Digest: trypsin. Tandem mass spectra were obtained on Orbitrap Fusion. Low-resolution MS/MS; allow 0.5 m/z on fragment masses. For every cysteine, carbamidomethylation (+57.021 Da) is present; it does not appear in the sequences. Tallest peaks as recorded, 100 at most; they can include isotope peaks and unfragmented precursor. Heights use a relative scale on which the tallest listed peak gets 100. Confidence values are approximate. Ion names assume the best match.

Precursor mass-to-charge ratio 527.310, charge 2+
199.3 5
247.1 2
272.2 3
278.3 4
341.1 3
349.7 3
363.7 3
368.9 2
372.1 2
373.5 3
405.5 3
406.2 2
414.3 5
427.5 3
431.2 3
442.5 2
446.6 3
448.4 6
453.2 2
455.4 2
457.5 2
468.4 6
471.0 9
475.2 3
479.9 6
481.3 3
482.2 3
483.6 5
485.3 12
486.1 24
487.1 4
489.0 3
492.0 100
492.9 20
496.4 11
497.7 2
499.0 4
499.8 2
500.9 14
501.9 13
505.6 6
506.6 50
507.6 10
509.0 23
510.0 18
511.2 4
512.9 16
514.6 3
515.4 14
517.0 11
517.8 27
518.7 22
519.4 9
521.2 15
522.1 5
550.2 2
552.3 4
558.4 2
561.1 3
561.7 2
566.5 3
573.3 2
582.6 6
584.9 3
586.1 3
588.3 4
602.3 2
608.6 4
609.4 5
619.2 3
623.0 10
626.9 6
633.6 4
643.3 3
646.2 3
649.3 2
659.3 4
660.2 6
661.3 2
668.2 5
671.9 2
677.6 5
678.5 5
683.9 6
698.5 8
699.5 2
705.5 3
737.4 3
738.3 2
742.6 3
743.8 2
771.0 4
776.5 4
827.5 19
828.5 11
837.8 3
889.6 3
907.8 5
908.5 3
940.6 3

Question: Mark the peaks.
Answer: a(2) (199.3), y(2) (278.3), y(8)++ (471.0), b(4)-H2O (475.2), b(5)-H2O (588.3), b(6) (677.6), y(6) (698.5), y(6) M+1 (699.5), b(7) (776.5), y(7) (827.5), y(7) M+1 (828.5), y(8) (940.6)

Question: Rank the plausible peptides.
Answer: IIEHLAVMK
Reliability: secure, 99%

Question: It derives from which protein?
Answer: Lon protease (lon, A0AAC9W4H8), residues 330 to 338.

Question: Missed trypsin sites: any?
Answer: It has none.

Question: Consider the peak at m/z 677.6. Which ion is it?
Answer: At m/z 677.6: b(6), corresponding to the first 6 residues (IIEHLA), charge 1+.

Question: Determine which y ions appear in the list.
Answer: y2, y6, y7 and y8.